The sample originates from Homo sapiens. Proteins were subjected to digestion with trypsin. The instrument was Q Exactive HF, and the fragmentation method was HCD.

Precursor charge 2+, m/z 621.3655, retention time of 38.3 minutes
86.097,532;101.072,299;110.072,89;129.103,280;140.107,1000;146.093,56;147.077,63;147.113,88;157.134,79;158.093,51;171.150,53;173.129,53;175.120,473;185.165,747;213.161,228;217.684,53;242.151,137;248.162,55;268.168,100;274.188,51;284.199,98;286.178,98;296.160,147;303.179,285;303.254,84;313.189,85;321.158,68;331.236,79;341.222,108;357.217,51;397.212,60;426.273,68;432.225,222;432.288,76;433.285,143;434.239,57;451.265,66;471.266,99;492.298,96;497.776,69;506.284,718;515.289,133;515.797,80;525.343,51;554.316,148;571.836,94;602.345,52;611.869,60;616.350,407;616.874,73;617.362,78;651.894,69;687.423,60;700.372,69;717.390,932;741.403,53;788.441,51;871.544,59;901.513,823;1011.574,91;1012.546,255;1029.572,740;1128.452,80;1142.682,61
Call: VLQK[Propionyl]TK[Propionyl]EQR [high]
PTMs: propionylation on K4 and propionylation on K6; Precursor error: +2.0 ppm; Bond coverage: 8 of 8
Labelled peaks:
86.097,532 L/I immonium;101.072,299 Q immonium;110.072,89 none;129.103,280 none;140.107,1000 none;146.093,56 none;147.077,63 none;147.113,88 none;157.134,79 none;158.093,51 y(1)-17;171.150,53 none;173.129,53 none;175.120,473 y(1);185.165,747 a(2);213.161,228 b(2);217.684,53 none;242.151,137 internal-LQ;248.162,55 none;268.168,100 internal-K[Propionyl]T-18;274.188,51 none;284.199,98 none;286.178,98 internal-K[Propionyl]T;296.160,147 none;303.179,285 y(2);303.254,84 none;313.189,85 internal-QK[Propionyl];321.158,68 none;331.236,79 none;341.222,108 b(3);357.217,51 none;397.212,60 none;426.273,68 internal-LQK[Propionyl];432.225,222 y(3);432.288,76 none;433.285,143 none;434.239,57 none;451.265,66 y(6)(2+);471.266,99 none;492.298,96 none;497.776,69 none;506.284,718 y(7)-18(2+);515.289,133 y(7)(2+);515.797,80 none;525.343,51 b(4);554.316,148 none;571.836,94 y(8)(2+);602.345,52 none;611.869,60 none;616.350,407 y(4);616.874,73 none;617.362,78 none;651.894,69 none;687.423,60 none;700.372,69 y(5)-17;717.390,932 y(5);741.403,53 none;788.441,51 none;871.544,59 none;901.513,823 y(6);1011.574,91 y(7)-18;1012.546,255 y(7)-17;1029.572,740 y(7);1128.452,80 none;1142.682,61 y(8)